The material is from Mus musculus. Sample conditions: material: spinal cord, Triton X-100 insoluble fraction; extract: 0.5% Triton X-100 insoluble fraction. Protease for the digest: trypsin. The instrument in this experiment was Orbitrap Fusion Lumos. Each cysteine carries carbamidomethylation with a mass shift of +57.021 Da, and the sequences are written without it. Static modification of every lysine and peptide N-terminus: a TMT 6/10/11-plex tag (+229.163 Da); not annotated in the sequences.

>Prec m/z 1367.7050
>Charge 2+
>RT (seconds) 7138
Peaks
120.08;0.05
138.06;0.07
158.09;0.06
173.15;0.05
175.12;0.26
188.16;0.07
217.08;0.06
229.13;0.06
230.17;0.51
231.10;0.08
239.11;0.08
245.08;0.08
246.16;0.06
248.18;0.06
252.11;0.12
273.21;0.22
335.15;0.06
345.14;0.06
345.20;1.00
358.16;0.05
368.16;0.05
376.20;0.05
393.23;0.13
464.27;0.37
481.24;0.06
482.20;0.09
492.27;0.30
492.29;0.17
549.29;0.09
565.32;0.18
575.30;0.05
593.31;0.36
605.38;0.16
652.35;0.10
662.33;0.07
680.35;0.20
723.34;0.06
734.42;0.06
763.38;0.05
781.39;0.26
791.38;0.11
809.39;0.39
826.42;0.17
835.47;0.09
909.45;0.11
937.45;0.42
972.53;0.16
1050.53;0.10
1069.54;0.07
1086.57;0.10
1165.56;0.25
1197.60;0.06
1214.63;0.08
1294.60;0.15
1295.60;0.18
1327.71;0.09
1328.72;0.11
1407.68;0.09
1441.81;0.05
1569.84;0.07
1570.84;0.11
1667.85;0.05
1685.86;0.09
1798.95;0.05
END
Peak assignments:
y1	175.12
y2	246.16
y3	393.23
y4	492.29
y5	605.38
y6	734.42
y7	835.47
y8	972.53
y9	1086.57
y10	1214.63
y11	1327.71
y13	1569.84
b1	345.20
b2	492.27
b3	593.31
b4	680.35
b5	809.39
b6	937.45
b7	1050.53
b8	1165.56
b9	1294.60
b10	1407.68
y1-NH3	158.09
y2-NH3	229.13
y3-NH3	376.20
y9-NH3	1069.54
y10-NH3	1197.60
y14-NH3	1667.85
b3-H2O	575.30
b4-H2O	662.33
b5-H2O	791.38
a2	464.27
a3	565.32
a4	652.35
a5	781.39
a6	909.45
SE internal	217.08
TE internal	231.10
HT internal	239.11
DE internal	245.08
NH internal	252.11
SEQ internal	345.14
IDE internal	358.16
HTE internal	368.16
HTEI internal	481.24
NHTE internal	482.20
Imm-F	120.08
tag ion	230.17
b9 iso1	1295.60
y11 iso1	1328.72
y13 iso1	1570.84
Possible identities:
- DFTSEQIDEILQNHTEIVFAR (confidence 99%)
Molecular formula: C118[13C]4H189N30[15N]O40 | Precursor error: +5.2 ppm | Bonds covered: 20 of 20 | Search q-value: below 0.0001 | Protein's organism: Mus musculus | Stretches of unproven order: none